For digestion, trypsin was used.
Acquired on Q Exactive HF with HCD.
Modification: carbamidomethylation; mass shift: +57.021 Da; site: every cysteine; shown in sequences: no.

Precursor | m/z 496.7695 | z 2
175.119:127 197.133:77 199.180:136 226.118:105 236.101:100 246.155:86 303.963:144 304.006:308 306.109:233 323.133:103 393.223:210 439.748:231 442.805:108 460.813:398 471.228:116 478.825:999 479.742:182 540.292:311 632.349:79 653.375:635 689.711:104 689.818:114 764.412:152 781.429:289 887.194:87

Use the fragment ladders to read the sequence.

The uncharged mass of the precursor at m/z 496.7695 (2+) is 991.524 Da.

Stepping through the y ions from the C-terminus, beginning from water plus a proton (19.018):
y1 175.119: +156.101 = R
y2 246.155: +71.036 = A
y3 393.223: +147.068 = F
y4 540.292: +147.069 = F
y5 653.375: +113.083 = L/I
y6 781.429: +128.054 = Q
Gap between the last y ion and the whole peptide (MH+): 211.10 = a mass that would fit N + P

These singly charged ions give only part of the sequence: [gap 211.10]QLFFAR. Each L may be isoleucine.

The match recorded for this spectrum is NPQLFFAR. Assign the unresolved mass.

The gap of 211.10 is NP, calculated 211.096.
Peptide mass: 991.524 Da (calculated).

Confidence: firm, 99%
Fragment matches: y1+ (175.119) | y2+ (246.155) | b3-NH3+ (323.133) | y3+ (393.223) | y7++ (439.748) | y4+ (540.292) | y5+ (653.375) | y6-NH3+ (764.412) | y6+ (781.429)